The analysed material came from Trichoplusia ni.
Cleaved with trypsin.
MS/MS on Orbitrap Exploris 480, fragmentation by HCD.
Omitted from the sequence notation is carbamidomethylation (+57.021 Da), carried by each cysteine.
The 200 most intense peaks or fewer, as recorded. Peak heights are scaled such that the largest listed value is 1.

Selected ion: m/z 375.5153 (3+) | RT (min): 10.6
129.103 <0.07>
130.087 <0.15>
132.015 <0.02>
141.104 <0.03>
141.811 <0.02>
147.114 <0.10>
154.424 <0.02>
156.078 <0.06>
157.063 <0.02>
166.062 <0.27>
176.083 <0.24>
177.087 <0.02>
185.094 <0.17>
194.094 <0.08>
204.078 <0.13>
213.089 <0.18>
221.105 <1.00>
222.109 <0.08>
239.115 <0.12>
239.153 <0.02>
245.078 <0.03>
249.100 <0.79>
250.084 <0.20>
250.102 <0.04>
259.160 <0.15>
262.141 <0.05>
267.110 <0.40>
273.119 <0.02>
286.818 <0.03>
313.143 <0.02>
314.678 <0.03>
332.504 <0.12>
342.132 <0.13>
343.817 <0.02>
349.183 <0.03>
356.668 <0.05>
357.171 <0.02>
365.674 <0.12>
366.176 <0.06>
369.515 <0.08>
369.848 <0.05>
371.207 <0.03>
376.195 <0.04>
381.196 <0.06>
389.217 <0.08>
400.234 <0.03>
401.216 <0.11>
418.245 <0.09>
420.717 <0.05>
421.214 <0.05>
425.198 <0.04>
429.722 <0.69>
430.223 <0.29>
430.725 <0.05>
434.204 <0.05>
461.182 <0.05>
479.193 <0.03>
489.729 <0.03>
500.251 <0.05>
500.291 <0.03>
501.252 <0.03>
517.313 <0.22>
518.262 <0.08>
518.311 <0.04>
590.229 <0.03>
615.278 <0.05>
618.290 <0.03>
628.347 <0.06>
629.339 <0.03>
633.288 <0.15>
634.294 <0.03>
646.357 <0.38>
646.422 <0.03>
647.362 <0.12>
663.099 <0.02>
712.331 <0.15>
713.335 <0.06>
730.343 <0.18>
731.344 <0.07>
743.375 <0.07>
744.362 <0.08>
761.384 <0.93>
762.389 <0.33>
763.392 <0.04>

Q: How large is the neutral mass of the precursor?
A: Take the m/z, subtract 1.00728, multiply what remains by 3, and you get 1123.524 Da.

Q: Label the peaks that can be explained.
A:
147.114	y1
262.141	y2
418.245	y3
517.313	y4
259.160	y4^2
646.357	y5
761.384	y6
381.196	y6^2
429.722	y7^2
286.818	y7^3
332.504	y8^3
267.110	b2
479.193	b4
129.103	y1-H2O
130.087	y1-NH3
400.234	y3-H2O
401.216	y3-NH3
500.291	y4-NH3
628.347	y5-H2O
314.678	y5-H2O^2
743.375	y6-H2O
744.362	y6-NH3
420.717	y7-H2O^2
249.100	b2-H2O
461.182	b4-H2O
590.229	b5-H2O
239.115	a2
369.515	precursor-H2O^3
185.094	int(PD-CO)
213.089	int(PD)
245.078	int(DE)
342.132	int(PDE)
371.207	int(VRD)
500.251	int(DEVR)
712.331	int(PDEVRD)
250.102	b2-H2O iso1
369.848	precursor-H2O^3 iso1
421.214	y7-H2O^2 iso1
430.223	y7^2 iso1
430.725	y7^2 iso2
501.252	int(DEVR) iso1
647.362	y5 iso1
713.335	int(PDEVRD) iso1
762.389	y6 iso1
763.392	y6 iso2

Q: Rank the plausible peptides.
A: EHPDEVRDK, 0.99